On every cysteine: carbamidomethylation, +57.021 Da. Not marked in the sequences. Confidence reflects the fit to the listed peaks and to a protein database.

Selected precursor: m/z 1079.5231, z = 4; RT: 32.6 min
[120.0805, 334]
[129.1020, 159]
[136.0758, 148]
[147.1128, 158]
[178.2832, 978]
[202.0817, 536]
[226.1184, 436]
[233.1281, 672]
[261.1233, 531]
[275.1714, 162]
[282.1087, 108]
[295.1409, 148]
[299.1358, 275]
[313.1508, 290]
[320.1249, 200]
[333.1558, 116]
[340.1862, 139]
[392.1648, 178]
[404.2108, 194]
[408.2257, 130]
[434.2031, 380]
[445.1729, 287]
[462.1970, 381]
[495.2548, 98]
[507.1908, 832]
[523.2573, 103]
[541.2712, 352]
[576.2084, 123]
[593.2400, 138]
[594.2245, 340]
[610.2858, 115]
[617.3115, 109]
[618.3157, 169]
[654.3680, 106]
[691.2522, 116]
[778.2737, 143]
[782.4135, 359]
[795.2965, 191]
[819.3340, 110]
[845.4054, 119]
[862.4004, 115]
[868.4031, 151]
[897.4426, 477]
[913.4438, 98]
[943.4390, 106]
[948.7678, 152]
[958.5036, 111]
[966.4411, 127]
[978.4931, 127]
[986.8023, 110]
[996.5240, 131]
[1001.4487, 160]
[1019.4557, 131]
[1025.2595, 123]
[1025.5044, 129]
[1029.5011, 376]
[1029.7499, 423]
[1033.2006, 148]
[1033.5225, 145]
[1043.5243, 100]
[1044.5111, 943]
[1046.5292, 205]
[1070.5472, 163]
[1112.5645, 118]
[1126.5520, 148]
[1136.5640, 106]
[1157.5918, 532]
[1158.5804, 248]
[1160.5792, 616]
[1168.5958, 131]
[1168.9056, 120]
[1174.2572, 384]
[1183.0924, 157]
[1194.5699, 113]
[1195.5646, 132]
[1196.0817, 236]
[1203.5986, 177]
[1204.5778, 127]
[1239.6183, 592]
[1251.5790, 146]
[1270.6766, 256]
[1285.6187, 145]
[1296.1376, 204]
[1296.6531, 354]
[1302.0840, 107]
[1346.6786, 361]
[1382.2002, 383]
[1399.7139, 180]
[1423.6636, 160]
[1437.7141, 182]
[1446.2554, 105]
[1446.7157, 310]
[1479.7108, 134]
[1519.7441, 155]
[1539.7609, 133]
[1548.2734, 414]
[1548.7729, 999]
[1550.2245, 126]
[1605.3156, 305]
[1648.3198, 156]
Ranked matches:
1. SNPYMDSPQSIGFQATISAPHMHAYALELLFDQLHEGAK (confidence 99%)
Modifications: none
Monoisotopic mass: 4314.0514 Da
Mass error: +2.8 ppm
Matched intensity: 61%
Species: Mus musculus
Labelled peaks: 147.1128 = y_1, 275.1714 = y_3, 404.2108 = y_4, 541.2712 = y_5, 782.4135 = y_7, 897.4426 = y_8, 1044.5111 = y_9, 1157.5918 = y_10, 1270.6766 = y_11, 1399.7139 = y_12, 1043.5243 = y_18²⁺, 1160.5792 = y_20²⁺, 1239.6183 = y_22²⁺, 1346.6786 = y_24²⁺, 1382.2002 = y_25²⁺, 1519.7441 = y_27²⁺, 1548.2734 = y_28²⁺, 1648.3198 = y_30²⁺, 1174.2572 = y_32³⁺, 202.0817 = b_2, 299.1358 = b_3, 462.1970 = b_4, 593.2400 = b_5, 795.2965 = b_7, 129.1020 = y_1-H2O, 523.2573 = y_5-H2O, 1437.7141 = y_26-NH3²⁺, 1539.7609 = y_28-NH3²⁺, 282.1087 = b_3-NH3, 445.1729 = b_4-NH3, 576.2084 = b_5-NH3, 778.2737 = b_7-NH3, 434.2031 = a_4, 226.1184 = internal PQ, 233.1281 = internal PY-CO, 261.1233 = internal PY, 295.1409 = internal SPQ-H2O, 313.1508 = internal SPQ, 333.1558 = internal GFQ, 392.1648 = internal PYM, 507.1908 = internal PYMD, 594.2245 = internal PYMDS, 120.0805 = Imm-F, 136.0758 = Imm-Y, 1548.7729 = y_28²⁺+i

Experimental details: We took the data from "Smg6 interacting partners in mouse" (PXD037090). Derived from Mus musculus. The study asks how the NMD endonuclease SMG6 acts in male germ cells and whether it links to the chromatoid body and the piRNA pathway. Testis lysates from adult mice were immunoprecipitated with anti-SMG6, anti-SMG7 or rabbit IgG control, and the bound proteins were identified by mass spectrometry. Conditions of this sample: material: chromatoid body from testis; genotype: control (Smg6 floxed, Ngn3-Cre negative); extract: DDX4 immunoprecipitation (chromatoid body isolation). The sample was digested using trypsin. Instrument = LTQ Orbitrap Elite; fragmentation = HCD.